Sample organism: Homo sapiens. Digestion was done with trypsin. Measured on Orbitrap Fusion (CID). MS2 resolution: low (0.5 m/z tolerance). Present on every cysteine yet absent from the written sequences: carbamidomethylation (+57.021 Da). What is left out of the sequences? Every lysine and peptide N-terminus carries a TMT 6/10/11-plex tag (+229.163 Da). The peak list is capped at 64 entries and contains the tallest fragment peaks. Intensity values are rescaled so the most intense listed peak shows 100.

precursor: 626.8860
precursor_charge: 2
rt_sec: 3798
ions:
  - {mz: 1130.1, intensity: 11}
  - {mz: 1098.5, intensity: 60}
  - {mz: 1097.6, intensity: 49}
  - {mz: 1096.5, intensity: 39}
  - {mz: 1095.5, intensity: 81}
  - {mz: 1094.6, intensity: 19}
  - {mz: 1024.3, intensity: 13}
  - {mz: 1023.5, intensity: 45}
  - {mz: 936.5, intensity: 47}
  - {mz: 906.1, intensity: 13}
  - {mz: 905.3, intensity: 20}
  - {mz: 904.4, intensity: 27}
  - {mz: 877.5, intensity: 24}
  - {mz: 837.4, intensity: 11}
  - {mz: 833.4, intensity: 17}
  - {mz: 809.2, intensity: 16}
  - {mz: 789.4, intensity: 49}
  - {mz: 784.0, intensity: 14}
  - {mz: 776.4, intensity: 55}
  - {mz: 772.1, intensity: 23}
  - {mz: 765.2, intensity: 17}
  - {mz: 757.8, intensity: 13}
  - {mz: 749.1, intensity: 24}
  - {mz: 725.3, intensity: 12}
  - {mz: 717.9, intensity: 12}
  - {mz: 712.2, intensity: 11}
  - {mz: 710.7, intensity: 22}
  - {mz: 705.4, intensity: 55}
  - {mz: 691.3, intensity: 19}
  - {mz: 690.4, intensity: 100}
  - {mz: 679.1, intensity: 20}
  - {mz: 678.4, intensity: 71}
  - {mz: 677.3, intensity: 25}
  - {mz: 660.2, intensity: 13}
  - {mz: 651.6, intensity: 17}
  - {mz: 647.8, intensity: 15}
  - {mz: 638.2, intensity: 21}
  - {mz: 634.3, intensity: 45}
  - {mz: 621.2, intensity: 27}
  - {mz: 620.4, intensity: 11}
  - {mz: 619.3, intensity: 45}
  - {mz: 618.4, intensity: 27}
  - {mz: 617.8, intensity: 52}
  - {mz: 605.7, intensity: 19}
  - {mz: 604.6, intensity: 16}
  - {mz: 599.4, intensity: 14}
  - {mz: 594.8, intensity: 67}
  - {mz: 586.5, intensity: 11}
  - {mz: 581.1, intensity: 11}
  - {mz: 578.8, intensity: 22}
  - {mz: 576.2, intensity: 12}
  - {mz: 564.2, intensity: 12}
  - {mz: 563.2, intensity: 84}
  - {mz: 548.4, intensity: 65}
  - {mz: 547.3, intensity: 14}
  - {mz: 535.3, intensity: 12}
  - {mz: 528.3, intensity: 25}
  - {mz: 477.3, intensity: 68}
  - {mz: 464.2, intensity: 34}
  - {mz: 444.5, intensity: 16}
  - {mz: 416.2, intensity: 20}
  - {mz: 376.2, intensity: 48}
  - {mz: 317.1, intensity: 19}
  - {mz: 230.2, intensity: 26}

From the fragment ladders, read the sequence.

For precursor m/z 626.8860 and charge 2+: neutral mass 1251.757 Da.

From a start of water plus a proton (19.018), the y ions read from the C-terminal end:
y1 376.2: +357.2 = K(+229.16)
y2 477.3: +101.1 = T
y3 548.4: +71.1 = A
y4 619.3: +70.9 = A
y5 690.4: +71.1 = A
y6 789.4: +99.0 = V
y7 936.5: +147.1 = F
From the final y ion to the whole peptide (MH+): 316.3 = S with the terminal +229.16

b ladder as read from the N-terminus, with a proton (1.007) as the base:
b1 317.1: +316.1 = S with the terminal +229.16
b2 464.2: +147.1 = F
b3 563.2: +99.0 = V
b4 634.3: +71.1 = A
b5 705.4: +71.1 = A
b6 776.4: +71.0 = A
b7 877.5: +101.1 = T
How far from the last b ion to MH+ minus water? 357.3 = K(+229.16)

SFVAAATK is the matched peptide, and its calculated mass is 1251.759 Da.

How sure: 0.99
Interpreted peaks: b(1) 317.1, y(1) 376.2, b(2) 464.2, y(2) 477.3, a(3) 535.3, y(3) 548.4, b(3) 563.2, b(3) M+1 564.2, precursor-H2O^2 617.8, y(4) 619.3, y(4) M+1 620.4, b(4) 634.3, a(5) 677.3, y(5) 690.4, y(5) M+1 691.3, b(5) 705.4, b(6) 776.4, y(6) 789.4, b(7) 877.5, y(7) 936.5